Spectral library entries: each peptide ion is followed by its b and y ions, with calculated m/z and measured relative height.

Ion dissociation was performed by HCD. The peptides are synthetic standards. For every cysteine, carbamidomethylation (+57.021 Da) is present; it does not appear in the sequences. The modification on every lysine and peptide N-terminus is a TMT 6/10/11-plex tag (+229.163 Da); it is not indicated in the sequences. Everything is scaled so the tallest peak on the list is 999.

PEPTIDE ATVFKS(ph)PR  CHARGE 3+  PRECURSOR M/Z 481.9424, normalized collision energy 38
175.12	370	y(1)+
272.17	999	y(2)+
301.21	70	b(1)+
402.26	160	b(2)+
472.25	20	y(5)++
501.32	190	b(3)+
503.33	280	b(5)++
648.39	60	b(4)+

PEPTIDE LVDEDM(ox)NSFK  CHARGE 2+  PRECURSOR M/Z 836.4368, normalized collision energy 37
343.25	999	b(1)+
376.28	579	y(1)+
442.32	410	b(2)+
523.34	300	y(2)+
557.35	909	b(3)+
610.38	240	y(3)+
686.39	190	b(4)+
724.42	210	y(4)+
801.42	559	b(5)+
871.45	20	y(5)+
986.48	10	y(6)+
1062.50	10	b(7)+
1115.52	10	y(7)+
1149.53	30	b(8)+
1230.55	10	y(8)+
1296.60	10	b(9)+

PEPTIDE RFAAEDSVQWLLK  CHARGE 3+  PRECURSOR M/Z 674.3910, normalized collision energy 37
302.69	10	b(3)++
338.21	20	b(4)++
376.28	649	y(1)+
402.73	80	b(5)++
460.25	779	b(6)++
489.36	999	y(2)+
503.76	470	b(7)++
553.30	210	b(8)++
602.44	639	y(3)+
617.32	769	b(9)++
675.41	10	b(4)+
710.36	110	b(10)++
766.91	50	b(11)++
788.52	470	y(4)+
804.46	40	b(5)+
916.58	130	y(5)+
919.48	240	b(6)+
1006.52	210	b(7)+
1102.68	30	y(7)+
1105.58	190	b(8)+
1233.64	260	b(9)+
1419.72	30	b(10)+